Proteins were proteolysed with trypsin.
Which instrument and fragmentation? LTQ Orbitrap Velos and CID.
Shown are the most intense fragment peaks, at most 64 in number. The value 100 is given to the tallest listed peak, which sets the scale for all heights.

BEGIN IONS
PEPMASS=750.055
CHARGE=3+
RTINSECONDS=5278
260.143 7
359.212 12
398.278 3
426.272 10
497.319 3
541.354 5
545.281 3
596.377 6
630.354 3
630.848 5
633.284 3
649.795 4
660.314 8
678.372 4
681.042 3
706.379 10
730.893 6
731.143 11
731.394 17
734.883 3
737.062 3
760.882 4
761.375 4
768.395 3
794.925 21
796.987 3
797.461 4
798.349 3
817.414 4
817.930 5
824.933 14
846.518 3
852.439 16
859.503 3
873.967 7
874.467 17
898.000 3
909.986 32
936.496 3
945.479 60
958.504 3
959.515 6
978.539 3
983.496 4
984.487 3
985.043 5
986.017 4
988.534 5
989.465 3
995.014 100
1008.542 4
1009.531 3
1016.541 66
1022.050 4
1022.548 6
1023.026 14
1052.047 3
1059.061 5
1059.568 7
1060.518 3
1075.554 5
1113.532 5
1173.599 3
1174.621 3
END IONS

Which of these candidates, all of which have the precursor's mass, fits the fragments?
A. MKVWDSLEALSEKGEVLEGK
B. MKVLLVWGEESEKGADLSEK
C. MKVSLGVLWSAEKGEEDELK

A, namely MKVWDSLEALSEKGEVLEGK. Compare the matched b and y ions: 18 for A, 5 for B and 5 for C.

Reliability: 0.99
Ion assignments: 260.14 is b2; 359.21 is b3; 630.35 is y12²⁺; 660.31 is b5; 706.38 is y19³⁺; 731.39 is y7; 794.93 is y15²⁺; 852.44 is y16²⁺; 859.50 is y8; 945.48 is y17²⁺; 958.50 is b17²⁺; 986.02 is y18-H2O²⁺; 988.53 is y9; 989.47 is b8; 995.01 is y18²⁺; 1023.03 is b18²⁺; 1059.06 is y19²⁺; 1059.57 is y19²⁺ isotope; 1060.52 is b9; 1075.55 is y10; 1173.60 is b10